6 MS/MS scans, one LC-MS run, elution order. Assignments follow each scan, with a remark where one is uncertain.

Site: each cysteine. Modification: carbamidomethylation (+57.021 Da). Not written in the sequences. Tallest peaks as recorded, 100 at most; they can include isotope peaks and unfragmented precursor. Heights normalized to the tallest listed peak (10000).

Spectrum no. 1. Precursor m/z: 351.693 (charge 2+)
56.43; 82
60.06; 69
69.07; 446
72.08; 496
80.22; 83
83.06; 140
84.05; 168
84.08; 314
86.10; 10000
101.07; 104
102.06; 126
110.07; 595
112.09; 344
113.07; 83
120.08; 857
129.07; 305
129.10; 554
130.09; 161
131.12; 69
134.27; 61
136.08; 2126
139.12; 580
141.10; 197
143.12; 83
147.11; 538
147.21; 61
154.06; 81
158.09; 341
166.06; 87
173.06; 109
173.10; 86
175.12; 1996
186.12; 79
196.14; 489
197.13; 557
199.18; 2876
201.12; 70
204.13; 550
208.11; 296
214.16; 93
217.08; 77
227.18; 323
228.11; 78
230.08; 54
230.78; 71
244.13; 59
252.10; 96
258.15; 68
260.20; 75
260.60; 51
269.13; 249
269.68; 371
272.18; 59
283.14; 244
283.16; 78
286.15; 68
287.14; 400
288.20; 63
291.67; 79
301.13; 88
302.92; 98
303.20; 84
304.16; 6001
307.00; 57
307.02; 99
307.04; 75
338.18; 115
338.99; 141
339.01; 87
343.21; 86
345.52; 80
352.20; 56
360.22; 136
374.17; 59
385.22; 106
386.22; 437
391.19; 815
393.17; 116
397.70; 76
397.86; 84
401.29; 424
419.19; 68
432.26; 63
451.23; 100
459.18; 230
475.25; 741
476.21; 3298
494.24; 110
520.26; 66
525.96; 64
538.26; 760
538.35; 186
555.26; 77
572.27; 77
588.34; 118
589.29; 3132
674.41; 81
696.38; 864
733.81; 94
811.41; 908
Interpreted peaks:
72.08,imm(V)
84.05,imm(Q-NH3)
84.08,imm(K-NH3)
101.07,a1
129.10,y1-H2O
130.09,y1-NH3
147.11,y1
186.12,y2-H2O
204.13,y2
303.20,y3
360.22,y4
475.25,y5
538.26,b6-H2O
Rank 1: QVDGVGK (prob. 0.80); or something unlisted (prob. 0.20)
Neutral mass: 701.371 Da

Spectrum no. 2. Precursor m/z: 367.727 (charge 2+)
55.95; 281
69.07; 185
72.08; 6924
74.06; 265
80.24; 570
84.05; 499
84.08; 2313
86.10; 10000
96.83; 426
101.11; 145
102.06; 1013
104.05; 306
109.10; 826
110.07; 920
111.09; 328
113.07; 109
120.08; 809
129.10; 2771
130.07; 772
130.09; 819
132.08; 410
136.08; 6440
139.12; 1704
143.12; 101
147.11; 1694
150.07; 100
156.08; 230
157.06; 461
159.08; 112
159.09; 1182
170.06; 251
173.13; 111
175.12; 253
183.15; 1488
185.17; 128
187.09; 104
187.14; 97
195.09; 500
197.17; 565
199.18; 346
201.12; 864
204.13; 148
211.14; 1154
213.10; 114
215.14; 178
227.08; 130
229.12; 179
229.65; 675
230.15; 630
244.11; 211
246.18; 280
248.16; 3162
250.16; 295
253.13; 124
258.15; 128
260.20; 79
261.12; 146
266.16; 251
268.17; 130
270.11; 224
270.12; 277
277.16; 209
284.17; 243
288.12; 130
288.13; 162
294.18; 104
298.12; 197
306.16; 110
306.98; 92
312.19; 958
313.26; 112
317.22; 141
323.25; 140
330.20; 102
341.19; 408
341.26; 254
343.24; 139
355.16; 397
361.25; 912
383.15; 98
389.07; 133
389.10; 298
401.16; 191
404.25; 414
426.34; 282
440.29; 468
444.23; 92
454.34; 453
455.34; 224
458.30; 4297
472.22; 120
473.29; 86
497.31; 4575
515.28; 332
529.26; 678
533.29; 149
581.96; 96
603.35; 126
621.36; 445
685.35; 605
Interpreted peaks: nothing assigned
Rank 1: none found
Neutral mass: 733.439 Da
Several fragments fit a peptide of similar m/z: KVLILESAVK (3+), giving y1 147.11, y2 246.18, y3 317.22, b3 341.26, y4 404.25, b4 454.34, y5 533.29

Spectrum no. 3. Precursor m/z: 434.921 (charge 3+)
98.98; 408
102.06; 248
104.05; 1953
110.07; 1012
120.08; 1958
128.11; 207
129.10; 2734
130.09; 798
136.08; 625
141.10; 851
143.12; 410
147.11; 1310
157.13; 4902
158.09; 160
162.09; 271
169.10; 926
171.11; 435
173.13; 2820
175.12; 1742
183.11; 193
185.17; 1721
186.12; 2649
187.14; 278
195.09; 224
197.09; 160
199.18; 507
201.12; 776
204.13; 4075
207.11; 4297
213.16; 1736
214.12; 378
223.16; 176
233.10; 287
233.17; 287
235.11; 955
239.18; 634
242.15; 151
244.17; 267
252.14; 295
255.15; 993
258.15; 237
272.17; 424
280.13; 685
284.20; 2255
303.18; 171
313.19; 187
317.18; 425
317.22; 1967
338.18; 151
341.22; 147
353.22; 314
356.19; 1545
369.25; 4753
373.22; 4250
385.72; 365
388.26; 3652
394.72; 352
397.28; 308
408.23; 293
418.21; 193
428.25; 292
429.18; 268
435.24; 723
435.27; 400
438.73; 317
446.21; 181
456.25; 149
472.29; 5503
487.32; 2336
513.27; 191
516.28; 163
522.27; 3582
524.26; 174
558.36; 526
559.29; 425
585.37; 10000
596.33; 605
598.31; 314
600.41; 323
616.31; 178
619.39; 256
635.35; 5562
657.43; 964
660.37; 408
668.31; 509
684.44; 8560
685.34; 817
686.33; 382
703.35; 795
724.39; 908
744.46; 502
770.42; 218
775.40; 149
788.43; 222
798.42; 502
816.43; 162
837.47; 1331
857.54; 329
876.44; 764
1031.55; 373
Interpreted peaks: nothing assigned
Rank 1: none found
Neutral mass: 1301.741 Da

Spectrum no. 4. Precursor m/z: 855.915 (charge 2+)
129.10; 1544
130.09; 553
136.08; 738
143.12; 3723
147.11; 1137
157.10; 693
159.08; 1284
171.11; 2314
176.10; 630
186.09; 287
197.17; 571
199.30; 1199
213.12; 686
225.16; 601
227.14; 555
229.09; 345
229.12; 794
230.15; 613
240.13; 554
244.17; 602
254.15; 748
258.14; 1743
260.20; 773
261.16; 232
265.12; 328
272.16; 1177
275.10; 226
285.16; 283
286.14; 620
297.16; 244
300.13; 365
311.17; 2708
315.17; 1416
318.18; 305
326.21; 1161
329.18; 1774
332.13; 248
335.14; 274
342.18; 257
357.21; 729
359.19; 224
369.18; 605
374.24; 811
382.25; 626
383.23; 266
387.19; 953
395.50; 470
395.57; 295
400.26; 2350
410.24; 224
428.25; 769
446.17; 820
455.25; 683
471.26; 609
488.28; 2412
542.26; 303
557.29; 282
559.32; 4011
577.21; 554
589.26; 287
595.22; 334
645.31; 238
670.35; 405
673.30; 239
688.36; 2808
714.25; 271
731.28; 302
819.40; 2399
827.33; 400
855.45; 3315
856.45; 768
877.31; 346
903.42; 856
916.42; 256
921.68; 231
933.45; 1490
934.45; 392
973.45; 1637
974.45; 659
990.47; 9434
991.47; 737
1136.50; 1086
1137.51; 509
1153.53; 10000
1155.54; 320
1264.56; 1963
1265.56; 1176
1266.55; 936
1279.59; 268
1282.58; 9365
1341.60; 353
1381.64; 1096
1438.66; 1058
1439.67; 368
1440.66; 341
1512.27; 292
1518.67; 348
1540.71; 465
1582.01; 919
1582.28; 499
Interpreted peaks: nothing assigned
Rank 1: no confident match
Neutral mass: 1709.815 Da

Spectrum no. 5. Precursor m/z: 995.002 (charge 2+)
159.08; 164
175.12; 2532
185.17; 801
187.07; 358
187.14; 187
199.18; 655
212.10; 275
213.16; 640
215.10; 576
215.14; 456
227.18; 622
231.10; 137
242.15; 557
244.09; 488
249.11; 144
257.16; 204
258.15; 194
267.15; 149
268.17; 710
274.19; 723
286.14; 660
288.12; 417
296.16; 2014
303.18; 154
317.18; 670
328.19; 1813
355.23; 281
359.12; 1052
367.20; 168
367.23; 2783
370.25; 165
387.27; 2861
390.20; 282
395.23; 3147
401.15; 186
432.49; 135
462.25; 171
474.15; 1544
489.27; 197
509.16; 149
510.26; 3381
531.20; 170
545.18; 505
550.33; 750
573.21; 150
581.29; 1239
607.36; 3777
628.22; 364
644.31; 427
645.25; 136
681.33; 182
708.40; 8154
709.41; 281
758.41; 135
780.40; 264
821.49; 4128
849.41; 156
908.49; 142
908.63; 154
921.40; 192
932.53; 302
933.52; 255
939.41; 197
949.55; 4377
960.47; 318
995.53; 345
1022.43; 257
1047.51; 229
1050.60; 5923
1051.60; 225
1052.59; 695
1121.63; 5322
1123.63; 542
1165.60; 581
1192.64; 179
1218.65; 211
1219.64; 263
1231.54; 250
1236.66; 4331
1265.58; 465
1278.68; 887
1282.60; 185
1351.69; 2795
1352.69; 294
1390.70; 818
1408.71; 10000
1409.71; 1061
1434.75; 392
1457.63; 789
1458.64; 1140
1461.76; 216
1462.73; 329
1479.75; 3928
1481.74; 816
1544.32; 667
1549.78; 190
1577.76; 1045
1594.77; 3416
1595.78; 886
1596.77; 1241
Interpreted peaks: nothing assigned
Rank 1: no reliable match
Neutral mass: 1987.989 Da

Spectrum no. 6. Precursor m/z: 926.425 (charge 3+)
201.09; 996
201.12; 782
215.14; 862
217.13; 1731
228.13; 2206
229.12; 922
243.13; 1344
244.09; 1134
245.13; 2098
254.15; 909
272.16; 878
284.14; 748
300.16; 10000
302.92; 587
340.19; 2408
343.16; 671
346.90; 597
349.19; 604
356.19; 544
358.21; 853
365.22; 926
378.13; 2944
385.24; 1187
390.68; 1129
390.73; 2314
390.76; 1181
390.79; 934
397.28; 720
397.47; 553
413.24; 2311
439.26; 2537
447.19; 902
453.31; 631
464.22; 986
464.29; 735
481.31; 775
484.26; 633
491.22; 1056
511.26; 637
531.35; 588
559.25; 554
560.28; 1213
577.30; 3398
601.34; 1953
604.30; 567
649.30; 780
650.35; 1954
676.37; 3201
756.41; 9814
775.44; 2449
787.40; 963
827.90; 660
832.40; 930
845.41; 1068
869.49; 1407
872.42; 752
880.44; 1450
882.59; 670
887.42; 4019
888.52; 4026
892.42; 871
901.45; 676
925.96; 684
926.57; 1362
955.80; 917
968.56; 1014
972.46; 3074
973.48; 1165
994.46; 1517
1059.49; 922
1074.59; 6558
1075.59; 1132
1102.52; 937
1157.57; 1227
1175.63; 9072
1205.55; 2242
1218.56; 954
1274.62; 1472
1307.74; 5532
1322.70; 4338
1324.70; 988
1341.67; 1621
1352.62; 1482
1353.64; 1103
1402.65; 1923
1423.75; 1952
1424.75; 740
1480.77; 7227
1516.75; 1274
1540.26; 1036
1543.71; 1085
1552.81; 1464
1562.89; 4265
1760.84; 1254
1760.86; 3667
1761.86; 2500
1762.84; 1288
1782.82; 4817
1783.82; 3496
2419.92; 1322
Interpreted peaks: nothing assigned
Rank 1: unassigned
Neutral mass: 2776.253 Da

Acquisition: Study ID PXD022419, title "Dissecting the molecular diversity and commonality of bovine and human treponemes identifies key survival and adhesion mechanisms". Sample conditions: organism: Treponema phagedenis; material: cell pellet. Proteins were subjected to digestion with trypsin. Analysis was carried out on Q Exactive.